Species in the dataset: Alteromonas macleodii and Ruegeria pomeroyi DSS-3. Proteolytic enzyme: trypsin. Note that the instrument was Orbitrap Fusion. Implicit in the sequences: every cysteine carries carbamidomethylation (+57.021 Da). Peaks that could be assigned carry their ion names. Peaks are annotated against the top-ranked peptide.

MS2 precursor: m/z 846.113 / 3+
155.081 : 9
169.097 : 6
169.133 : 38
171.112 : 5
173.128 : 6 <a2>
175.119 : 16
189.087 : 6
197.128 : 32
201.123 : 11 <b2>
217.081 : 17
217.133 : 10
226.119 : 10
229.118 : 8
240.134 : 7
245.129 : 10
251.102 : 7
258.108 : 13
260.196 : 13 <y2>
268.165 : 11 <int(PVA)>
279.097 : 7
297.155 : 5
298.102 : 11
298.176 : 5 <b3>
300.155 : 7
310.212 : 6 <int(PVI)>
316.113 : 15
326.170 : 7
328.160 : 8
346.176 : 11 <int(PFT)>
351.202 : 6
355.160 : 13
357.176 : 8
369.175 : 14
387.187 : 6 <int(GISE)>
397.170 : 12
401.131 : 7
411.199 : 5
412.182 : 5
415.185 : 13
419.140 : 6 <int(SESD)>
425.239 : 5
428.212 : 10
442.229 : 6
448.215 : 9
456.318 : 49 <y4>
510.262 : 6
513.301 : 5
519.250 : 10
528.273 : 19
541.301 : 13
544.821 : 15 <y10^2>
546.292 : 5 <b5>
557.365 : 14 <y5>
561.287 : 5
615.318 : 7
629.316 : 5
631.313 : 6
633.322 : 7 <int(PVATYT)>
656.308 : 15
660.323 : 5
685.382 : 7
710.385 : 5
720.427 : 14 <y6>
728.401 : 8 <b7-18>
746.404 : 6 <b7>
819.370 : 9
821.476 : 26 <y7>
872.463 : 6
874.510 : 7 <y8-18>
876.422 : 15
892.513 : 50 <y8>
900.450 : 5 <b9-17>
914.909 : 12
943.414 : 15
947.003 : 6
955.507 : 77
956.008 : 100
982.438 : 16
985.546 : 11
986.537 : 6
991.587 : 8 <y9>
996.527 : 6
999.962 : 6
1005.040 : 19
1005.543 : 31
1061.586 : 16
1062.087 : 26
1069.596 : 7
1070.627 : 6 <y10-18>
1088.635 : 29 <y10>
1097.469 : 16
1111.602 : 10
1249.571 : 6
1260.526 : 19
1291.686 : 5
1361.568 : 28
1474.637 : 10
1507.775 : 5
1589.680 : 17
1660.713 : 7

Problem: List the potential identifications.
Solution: LSPFTTVNGISESDPVATYTPVIK (99%)
Probably co-isolated: GAEVALIGPAADLTYDYYHAGTDR, charge 3, m/z 847.07; its peaks: 175.119 (y1) | 258.108 (b3) | 357.176 (b4) | 428.212 (b5) | 448.215 (y4) | 519.250 (y5) | 541.301 (b6) | 656.308 (y6) | 819.370 (y7) | 982.438 (y8) | 1097.469 (y9) | 1260.526 (y10) | 1361.568 (y11) | 1589.680 (y13) | 1660.713 (y14)